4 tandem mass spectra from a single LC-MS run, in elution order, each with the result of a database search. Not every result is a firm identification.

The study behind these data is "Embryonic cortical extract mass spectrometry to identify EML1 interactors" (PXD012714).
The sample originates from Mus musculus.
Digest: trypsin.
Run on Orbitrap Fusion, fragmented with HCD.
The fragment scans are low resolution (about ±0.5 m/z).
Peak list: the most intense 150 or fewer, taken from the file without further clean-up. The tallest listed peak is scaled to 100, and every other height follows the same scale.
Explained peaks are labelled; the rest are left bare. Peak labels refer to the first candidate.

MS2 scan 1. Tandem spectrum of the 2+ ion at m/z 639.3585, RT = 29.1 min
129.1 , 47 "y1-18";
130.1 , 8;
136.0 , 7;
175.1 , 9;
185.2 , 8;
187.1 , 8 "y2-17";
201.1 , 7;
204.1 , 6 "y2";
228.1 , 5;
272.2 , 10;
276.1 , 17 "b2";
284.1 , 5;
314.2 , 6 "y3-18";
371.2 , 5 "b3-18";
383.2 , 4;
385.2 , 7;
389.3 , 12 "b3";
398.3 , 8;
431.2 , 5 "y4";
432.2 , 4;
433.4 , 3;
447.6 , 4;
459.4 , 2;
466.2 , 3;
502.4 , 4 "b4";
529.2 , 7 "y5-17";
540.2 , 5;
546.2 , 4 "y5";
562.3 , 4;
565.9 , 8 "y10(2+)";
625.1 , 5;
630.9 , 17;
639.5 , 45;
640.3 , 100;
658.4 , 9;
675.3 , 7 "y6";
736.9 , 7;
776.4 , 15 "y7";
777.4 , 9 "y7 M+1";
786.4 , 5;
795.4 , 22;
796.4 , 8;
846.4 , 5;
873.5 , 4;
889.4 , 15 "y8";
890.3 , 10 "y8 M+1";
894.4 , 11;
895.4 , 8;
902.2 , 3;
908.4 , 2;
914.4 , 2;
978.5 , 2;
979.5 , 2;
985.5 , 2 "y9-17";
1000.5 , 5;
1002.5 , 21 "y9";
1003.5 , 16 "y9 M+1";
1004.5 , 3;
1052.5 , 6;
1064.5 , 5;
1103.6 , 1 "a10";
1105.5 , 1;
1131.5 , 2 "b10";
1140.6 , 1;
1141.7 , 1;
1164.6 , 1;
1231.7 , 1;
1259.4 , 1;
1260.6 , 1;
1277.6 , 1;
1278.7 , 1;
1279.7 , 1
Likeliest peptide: FKLITEDVQGK 99%
Cleavages seen: 9 of 10; Observed mass: 1276.702 Da

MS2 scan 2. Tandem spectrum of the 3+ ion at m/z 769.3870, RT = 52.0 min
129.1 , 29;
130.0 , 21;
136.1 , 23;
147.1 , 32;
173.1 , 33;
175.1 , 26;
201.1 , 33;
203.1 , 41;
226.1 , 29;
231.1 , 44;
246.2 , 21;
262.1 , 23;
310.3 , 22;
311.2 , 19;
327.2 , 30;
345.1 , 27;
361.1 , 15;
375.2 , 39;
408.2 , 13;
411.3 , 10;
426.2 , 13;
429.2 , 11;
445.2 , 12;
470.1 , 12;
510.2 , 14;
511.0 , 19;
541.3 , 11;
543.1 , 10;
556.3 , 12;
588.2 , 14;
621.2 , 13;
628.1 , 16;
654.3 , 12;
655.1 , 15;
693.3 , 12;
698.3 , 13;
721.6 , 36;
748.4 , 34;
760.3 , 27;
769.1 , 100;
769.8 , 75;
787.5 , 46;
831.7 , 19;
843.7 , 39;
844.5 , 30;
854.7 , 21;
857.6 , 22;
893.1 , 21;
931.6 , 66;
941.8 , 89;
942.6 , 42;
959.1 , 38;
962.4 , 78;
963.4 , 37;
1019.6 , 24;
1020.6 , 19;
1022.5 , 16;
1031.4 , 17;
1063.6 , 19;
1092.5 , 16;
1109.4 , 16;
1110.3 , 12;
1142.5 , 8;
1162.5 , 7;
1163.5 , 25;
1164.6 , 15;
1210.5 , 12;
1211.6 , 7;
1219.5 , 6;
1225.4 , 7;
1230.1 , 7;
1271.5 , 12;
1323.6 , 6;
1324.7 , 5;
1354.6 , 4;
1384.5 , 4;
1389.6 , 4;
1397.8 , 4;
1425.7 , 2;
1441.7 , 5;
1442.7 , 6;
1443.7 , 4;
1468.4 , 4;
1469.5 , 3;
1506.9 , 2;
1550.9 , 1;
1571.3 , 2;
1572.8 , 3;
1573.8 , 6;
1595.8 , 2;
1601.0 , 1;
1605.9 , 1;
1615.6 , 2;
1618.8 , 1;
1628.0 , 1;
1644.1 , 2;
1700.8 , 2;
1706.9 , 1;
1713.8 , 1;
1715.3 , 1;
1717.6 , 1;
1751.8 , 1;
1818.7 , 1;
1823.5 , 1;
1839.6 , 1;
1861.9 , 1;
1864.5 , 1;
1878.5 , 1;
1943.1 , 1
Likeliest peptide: not identified
Observed mass: 2305.139 Da

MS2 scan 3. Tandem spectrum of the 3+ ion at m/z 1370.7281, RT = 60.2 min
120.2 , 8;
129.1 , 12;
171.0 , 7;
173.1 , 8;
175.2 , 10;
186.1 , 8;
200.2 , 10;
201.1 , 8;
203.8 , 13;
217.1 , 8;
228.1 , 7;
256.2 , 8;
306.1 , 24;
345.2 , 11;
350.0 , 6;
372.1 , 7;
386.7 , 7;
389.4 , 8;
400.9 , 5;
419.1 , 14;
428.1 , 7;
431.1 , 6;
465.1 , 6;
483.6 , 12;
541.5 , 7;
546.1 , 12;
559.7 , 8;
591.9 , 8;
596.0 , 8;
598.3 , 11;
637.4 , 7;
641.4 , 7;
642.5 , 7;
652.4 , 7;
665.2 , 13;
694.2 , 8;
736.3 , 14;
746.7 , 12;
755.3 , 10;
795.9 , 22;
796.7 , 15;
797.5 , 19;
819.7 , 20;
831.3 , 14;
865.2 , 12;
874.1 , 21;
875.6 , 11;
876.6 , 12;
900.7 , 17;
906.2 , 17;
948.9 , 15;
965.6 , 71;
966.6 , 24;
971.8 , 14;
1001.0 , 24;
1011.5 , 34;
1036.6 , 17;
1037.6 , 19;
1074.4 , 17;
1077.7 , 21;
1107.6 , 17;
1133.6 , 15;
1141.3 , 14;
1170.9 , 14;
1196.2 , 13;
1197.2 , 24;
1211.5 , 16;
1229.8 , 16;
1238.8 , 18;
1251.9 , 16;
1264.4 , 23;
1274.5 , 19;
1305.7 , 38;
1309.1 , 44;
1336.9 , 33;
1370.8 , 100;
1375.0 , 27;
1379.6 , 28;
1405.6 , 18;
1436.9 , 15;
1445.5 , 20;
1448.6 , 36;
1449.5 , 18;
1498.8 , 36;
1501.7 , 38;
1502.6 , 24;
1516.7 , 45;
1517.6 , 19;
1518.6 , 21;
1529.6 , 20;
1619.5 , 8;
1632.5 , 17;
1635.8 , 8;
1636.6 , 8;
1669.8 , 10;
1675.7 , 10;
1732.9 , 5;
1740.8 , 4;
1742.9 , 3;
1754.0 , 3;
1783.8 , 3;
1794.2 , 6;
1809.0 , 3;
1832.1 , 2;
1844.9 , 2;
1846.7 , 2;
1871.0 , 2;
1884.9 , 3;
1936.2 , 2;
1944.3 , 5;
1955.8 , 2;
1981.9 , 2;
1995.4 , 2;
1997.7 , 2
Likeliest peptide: unknown
Observed mass: 4109.162 Da

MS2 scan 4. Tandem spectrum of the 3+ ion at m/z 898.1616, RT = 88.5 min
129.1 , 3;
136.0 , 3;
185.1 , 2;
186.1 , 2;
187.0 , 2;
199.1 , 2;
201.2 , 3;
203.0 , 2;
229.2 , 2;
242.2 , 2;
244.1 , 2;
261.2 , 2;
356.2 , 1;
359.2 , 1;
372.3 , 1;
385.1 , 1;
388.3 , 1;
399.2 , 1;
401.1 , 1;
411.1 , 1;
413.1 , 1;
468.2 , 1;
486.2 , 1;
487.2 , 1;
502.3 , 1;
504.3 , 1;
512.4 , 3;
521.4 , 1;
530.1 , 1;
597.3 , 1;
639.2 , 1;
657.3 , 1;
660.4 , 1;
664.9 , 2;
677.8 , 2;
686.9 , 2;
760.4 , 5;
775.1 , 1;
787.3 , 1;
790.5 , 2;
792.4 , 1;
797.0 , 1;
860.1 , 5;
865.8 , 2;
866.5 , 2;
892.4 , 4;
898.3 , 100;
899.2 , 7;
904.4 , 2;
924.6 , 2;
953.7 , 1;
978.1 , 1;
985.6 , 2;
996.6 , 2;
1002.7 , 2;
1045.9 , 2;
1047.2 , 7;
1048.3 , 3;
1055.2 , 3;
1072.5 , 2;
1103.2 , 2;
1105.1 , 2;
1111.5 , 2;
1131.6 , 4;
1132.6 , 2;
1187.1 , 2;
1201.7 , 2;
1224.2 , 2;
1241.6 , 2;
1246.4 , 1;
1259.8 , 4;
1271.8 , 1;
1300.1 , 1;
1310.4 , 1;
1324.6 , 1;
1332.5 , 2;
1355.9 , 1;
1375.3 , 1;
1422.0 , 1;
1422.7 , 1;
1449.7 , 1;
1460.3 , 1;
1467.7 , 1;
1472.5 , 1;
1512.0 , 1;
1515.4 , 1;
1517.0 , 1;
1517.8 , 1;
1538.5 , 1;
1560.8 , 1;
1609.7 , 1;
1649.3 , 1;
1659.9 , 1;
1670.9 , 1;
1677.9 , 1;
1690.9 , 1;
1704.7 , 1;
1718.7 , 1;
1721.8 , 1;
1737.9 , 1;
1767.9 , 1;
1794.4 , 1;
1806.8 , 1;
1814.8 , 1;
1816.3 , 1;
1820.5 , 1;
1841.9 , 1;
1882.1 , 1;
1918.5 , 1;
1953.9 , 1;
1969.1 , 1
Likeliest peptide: no reliable match
Observed mass: 2691.463 Da